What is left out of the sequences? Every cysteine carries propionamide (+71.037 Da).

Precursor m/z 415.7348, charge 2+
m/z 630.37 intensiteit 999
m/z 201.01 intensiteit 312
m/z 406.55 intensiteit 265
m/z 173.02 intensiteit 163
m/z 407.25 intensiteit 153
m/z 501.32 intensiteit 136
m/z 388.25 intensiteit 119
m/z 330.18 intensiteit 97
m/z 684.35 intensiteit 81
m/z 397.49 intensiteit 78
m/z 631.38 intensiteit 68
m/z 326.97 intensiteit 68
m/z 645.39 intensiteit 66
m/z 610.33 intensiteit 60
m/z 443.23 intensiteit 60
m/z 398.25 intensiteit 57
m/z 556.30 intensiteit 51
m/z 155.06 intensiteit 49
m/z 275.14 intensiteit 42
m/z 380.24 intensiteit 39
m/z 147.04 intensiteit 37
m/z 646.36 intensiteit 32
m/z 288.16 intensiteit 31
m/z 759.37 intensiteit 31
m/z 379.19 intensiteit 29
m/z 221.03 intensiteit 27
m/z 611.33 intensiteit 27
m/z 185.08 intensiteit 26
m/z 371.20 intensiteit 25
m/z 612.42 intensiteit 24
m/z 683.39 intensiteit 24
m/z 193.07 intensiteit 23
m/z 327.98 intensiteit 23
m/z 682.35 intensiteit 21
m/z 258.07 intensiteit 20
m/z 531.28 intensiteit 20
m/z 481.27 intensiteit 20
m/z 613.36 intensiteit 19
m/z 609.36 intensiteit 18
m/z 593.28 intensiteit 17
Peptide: AEEILQK
Probability correct: 0.99
Next best: -
Elemental formula: C36H63N9O13
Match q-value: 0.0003
Protein match: Multifunctional fusion protein (gcvTPA, Q186L1)
Residues the ladder does not order: none
Ion assignments:
m/z 630.37 intensiteit 999 <y5>
m/z 201.01 intensiteit 312 <b2>
m/z 406.55 intensiteit 265 <prec-H2O²⁺>
m/z 173.02 intensiteit 163 <a2>
m/z 407.25 intensiteit 153 <?>
m/z 501.32 intensiteit 136 <y4>
m/z 388.25 intensiteit 119 <y3>
m/z 330.18 intensiteit 97 <b3>
m/z 684.35 intensiteit 81 <b6>
m/z 397.49 intensiteit 78 <?>
m/z 631.38 intensiteit 68 <y5 M+1>
m/z 326.97 intensiteit 68 <?>
m/z 645.39 intensiteit 66 <?>
m/z 610.33 intensiteit 60 <?>
m/z 443.23 intensiteit 60 <b4>
m/z 398.25 intensiteit 57 <?>
m/z 556.30 intensiteit 51 <b5>
m/z 155.06 intensiteit 49 <?>
m/z 275.14 intensiteit 42 <y2>
m/z 380.24 intensiteit 39 <y6²⁺>
m/z 147.04 intensiteit 37 <y1>
m/z 646.36 intensiteit 32 <?>
m/z 288.16 intensiteit 31 <?>
m/z 759.37 intensiteit 31 <y6>
m/z 379.19 intensiteit 29 <?>
m/z 221.03 intensiteit 27 <?>
m/z 611.33 intensiteit 27 <?>
m/z 185.08 intensiteit 26 <?>
m/z 371.20 intensiteit 25 <?>
m/z 612.42 intensiteit 24 <?>
m/z 683.39 intensiteit 24 <?>
m/z 193.07 intensiteit 23 <?>
m/z 327.98 intensiteit 23 <?>
m/z 682.35 intensiteit 21 <?>
m/z 258.07 intensiteit 20 <y2-NH3>
m/z 531.28 intensiteit 20 <?>
m/z 481.27 intensiteit 20 <?>
m/z 613.36 intensiteit 19 <?>
m/z 609.36 intensiteit 18 <?>
m/z 593.28 intensiteit 17 <?>

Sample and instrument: Source organism: Clostridioides difficile 630. Proteins were subjected to digestion with trypsin. The fragmentation method was CID, and the measurements were made on LTQ Orbitrap Velos. Fragment tolerance: 0.5 m/z.